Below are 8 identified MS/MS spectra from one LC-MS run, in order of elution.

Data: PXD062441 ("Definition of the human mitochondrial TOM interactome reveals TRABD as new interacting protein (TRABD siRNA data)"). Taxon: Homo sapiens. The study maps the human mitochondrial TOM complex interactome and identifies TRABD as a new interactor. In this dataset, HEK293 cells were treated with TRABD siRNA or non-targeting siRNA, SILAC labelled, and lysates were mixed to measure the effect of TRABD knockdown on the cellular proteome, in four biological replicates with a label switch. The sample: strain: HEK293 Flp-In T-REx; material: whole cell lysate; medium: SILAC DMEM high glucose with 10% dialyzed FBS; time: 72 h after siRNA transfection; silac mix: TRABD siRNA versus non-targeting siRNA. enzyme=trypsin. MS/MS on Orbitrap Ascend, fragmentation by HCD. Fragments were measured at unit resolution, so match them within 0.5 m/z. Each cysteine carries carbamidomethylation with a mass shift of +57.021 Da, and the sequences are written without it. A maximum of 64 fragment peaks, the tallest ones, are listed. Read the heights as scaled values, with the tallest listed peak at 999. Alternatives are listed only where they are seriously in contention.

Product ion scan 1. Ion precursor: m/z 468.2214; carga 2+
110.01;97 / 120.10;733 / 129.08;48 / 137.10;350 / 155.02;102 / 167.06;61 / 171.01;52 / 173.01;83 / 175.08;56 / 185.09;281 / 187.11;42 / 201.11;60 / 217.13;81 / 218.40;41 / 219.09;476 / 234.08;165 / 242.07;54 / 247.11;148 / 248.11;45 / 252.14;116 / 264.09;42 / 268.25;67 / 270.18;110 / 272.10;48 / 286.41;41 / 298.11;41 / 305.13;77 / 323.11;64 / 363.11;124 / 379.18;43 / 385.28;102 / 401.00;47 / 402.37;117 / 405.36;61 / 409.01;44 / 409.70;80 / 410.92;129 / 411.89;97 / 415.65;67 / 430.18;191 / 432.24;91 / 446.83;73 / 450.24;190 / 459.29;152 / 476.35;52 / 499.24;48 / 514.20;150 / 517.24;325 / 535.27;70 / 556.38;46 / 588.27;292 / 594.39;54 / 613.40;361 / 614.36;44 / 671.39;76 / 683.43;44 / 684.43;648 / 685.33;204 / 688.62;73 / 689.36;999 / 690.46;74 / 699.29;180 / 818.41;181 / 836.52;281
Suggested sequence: VFTASCDK[+8.0142], probability 0.99
Modifications: a heavy SILAC label on K8; Error: -2.9 ppm; Protein: mRNA export factor RAE1 (RAE1, P78406); Location: 101-108; Measured neutral mass: 934.428 Da
Fragment assignments: 120.10 immonium F | 137.10 y1-H2O | 155.02 y1 | 219.09 a2 | 247.11 b2 | 252.14 y2-H2O | 270.18 y2 | 430.18 y3 | 459.29 parent-H2O++ | 499.24 y4-H2O | 517.24 y4 | 588.27 y5 | 671.39 y6-H2O | 689.36 y6 | 690.46 y6 M+1 | 818.41 y7-H2O | 836.52 y7

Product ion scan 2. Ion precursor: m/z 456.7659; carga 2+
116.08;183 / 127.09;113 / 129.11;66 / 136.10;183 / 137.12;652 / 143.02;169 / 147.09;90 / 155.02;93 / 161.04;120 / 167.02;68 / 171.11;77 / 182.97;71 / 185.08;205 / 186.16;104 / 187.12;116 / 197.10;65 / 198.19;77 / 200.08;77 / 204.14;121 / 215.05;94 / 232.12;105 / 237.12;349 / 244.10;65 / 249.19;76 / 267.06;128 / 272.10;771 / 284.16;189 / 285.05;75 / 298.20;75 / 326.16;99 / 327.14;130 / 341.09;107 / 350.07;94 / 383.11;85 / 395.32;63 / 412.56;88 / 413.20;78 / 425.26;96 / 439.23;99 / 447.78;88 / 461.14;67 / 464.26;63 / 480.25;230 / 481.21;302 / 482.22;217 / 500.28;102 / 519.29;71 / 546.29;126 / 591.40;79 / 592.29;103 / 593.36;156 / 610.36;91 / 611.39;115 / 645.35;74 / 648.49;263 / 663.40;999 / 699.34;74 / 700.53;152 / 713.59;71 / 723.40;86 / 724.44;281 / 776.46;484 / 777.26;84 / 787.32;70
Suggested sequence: K[+8.0142]LYIDSR[+10.0083], probability 0.99
Modifications: a heavy SILAC label on K1 and a heavy SILAC label on R7; Error: -2.5 ppm; Protein: Vesicle-trafficking protein SEC22b (SEC22B, O75396); Location: 124-130; Measured neutral mass: 911.517 Da
Fragment assignments: 136.10 immonium Y | 167.02 y1-H2O | 185.08 y1 | 232.12 b2-H2O | 272.10 y2 | 395.32 b3-H2O | 413.20 b3 | 447.78 parent-H2O++ | 500.28 y4 | 645.35 y5-H2O | 663.40 y5 | 776.46 y6 | 777.26 y6 M+1

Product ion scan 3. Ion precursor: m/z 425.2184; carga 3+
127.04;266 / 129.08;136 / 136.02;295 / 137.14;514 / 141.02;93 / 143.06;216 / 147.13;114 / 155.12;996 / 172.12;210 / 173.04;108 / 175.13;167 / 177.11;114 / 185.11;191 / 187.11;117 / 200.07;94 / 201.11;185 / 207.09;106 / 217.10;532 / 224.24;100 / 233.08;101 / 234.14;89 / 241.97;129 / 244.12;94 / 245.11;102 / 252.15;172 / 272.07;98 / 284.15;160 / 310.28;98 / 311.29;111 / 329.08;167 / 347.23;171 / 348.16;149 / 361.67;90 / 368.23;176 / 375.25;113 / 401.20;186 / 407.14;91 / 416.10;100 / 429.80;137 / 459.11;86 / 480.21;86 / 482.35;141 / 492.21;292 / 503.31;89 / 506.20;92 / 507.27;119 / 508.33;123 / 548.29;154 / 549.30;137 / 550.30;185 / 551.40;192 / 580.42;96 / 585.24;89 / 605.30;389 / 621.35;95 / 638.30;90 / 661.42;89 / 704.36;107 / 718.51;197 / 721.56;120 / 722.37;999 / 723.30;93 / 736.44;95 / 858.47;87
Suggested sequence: NGPFK[+8.0142]PNYYR[+10.0083], probability 0.99
Modifications: a heavy SILAC label on K5 and a heavy SILAC label on R10; Error: -2.9 ppm; Measured neutral mass: 1272.633 Da
Fragment assignments: 136.02 immonium Y | 155.12 b2-NH3 | 172.12 b2 | 185.11 y1 | 252.15 b3-NH3 | 361.67 y5++ | 416.10 b4 | 429.80 y6++ | 503.31 y7++ | 580.42 y9++ | 722.37 y5 | 723.30 y5 M+1 | 858.47 y6

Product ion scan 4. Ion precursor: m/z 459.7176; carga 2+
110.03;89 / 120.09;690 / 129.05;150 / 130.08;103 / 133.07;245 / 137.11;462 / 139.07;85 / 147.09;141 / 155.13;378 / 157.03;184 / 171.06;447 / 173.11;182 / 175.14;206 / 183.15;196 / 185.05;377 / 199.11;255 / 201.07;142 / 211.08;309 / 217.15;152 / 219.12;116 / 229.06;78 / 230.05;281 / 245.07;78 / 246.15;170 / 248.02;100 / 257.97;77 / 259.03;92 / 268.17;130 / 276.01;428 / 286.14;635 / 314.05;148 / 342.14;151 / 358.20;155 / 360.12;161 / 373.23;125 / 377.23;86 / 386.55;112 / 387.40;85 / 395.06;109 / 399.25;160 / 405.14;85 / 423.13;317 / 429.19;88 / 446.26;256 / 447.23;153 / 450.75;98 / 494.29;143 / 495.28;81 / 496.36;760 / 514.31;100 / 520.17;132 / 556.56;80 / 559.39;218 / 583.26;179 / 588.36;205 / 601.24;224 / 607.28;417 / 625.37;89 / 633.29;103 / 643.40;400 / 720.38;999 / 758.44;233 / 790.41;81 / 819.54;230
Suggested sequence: CDFPIMK[+8.0142], probability 0.99
Modifications: a heavy SILAC label on K7; Error: -2.6 ppm; Protein: Lactoylglutathione lyase (GLO1, Q04760); Location: 61-67; Measured neutral mass: 917.421 Da
Fragment assignments: 120.09 immonium F | 133.07 a1 | 137.11 y1-H2O | 155.13 y1 | 248.02 a2 | 257.97 b2-H2O | 268.17 y2-H2O | 276.01 b2 | 286.14 y2 | 395.06 a3 | 399.25 y3 | 405.14 b3-H2O | 423.13 b3 | 450.75 parent-H2O++ | 496.36 y4 | 520.17 b4 | 633.29 b5 | 643.40 y5 | 758.44 y6

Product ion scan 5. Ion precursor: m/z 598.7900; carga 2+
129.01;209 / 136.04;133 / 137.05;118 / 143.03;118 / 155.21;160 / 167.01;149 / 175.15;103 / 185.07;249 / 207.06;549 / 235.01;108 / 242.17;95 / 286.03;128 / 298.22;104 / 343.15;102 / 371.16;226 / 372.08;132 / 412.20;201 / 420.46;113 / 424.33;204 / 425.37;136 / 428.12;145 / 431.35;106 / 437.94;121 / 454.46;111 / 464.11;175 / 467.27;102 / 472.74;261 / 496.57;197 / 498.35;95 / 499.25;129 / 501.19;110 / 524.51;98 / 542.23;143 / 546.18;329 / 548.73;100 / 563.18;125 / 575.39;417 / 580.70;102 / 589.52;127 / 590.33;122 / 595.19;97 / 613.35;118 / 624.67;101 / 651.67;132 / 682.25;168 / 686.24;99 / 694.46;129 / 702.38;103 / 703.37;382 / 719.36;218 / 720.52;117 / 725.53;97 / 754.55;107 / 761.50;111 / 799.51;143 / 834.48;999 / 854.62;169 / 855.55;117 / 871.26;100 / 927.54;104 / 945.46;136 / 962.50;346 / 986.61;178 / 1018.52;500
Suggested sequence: SFQMQYNLR[+10.0083], probability 0.99
Modifications: a heavy SILAC label on R9; Error: -2.4 ppm; Protein: Aspartate--tRNA ligase, mitochondrial (DARS2, Q6PI48); Location: 180-188; Measured neutral mass: 1195.565 Da
Fragment assignments: 136.04 immonium Y | 185.07 y1 | 207.06 a2 | 235.01 b2 | 298.22 y2 | 412.20 y3 | 575.39 y4 | 703.37 y5 | 834.48 y6 | 945.46 y7-NH3 | 962.50 y7

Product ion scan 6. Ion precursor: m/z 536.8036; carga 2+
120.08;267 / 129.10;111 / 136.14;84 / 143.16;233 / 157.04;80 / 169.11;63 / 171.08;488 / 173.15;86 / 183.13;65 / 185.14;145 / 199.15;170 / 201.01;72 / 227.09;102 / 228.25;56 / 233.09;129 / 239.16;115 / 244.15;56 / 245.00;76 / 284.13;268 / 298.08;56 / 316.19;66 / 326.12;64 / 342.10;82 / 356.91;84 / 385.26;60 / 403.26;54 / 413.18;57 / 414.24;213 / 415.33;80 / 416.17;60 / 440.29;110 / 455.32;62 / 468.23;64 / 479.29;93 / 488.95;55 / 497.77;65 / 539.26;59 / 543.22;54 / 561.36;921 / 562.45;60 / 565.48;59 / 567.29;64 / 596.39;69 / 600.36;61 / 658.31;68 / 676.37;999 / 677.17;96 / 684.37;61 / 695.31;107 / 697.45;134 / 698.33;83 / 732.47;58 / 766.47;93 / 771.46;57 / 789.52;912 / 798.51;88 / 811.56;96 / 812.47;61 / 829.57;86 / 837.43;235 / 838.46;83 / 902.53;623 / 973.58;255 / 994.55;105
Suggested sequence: VALLDFGATR[+10.0083], probability 0.99
Modifications: a heavy SILAC label on R10; Error: -2.4 ppm; Protein: Atypical kinase COQ8A, mitochondrial (COQ8A, Q8NI60); Location: 503-512; Measured neutral mass: 1071.593 Da
Fragment assignments: 120.08 immonium F | 143.16 a2 | 171.08 b2 | 185.14 y1 | 284.13 b3 | 414.24 y4 | 415.33 y4 M+1 | 543.22 y5-H2O | 561.36 y5 | 562.45 y5 M+1 | 658.31 y6-H2O | 676.37 y6 | 677.17 y6 M+1 | 771.46 y7-H2O | 789.52 y7 | 902.53 y8 | 973.58 y9

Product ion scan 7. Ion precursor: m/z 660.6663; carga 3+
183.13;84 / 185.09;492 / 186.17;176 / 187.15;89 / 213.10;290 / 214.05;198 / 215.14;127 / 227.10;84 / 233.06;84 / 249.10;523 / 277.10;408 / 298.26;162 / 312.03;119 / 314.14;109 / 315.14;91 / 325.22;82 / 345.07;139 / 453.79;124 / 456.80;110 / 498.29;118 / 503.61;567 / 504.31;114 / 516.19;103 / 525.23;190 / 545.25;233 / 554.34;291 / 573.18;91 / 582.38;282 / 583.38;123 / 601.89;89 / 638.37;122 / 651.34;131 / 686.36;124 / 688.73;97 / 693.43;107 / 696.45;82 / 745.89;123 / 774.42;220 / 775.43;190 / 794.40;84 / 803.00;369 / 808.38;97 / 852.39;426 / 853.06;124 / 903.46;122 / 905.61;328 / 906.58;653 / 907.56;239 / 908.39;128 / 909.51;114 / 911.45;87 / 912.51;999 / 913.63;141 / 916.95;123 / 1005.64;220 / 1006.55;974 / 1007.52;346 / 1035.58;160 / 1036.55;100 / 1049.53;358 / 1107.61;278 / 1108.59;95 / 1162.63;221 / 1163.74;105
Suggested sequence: FEVNNTILHPEIVECR[+10.0083], probability 0.99
Modifications: a heavy SILAC label on R16; Error: -2.0 ppm; Protein: Xaa-Pro dipeptidase (PEPD, P12955); Location: 169-184; Measured neutral mass: 1978.977 Da
Fragment assignments: 185.09 y1 | 249.10 a2 | 277.10 b2 | 456.80 y7++ | 525.23 y8++ | 638.37 y10++ | 686.36 y5 | 745.89 y12++ | 803.00 y13++ | 852.39 y14++ | 912.51 y7 | 913.63 y7 M+1 | 916.95 y15++ | 1049.53 y8 | 1162.63 y9 | 1163.74 y9 M+1

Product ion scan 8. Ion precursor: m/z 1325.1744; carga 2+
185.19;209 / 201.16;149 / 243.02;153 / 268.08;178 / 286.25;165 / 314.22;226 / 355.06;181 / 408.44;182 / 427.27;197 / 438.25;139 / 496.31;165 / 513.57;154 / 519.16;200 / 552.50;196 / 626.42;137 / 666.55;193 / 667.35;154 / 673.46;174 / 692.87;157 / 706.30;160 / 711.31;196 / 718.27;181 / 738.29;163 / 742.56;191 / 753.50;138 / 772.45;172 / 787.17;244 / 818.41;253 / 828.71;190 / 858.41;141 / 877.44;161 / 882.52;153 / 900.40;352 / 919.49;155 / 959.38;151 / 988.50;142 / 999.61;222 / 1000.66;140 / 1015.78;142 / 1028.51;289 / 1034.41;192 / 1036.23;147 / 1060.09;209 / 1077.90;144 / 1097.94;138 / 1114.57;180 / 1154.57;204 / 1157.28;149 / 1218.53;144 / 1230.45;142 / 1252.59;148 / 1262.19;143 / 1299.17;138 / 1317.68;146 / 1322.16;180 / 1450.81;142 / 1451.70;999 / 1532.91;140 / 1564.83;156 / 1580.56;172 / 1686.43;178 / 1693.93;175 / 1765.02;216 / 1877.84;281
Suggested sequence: EALAQCVLAEIPQQVVGYFNTYK[+8.0142], probability 0.99
Modifications: a heavy SILAC label on K23; Error: -2.2 ppm; Protein: Copine-3 (CPNE3, O75131); Location: 501-523; Measured neutral mass: 2648.334 Da
Fragment assignments: 201.16 b2 | 286.25 a3 | 314.22 b3 | 496.31 b5-NH3 | 673.46 b6 | 772.45 b7 | 882.52 y7-H2O | 900.40 y7 | 999.61 y8 | 1000.66 y8 M+1 | 1451.70 y12 | 1564.83 y13 | 1693.93 y14 | 1765.02 y15 | 1877.84 y16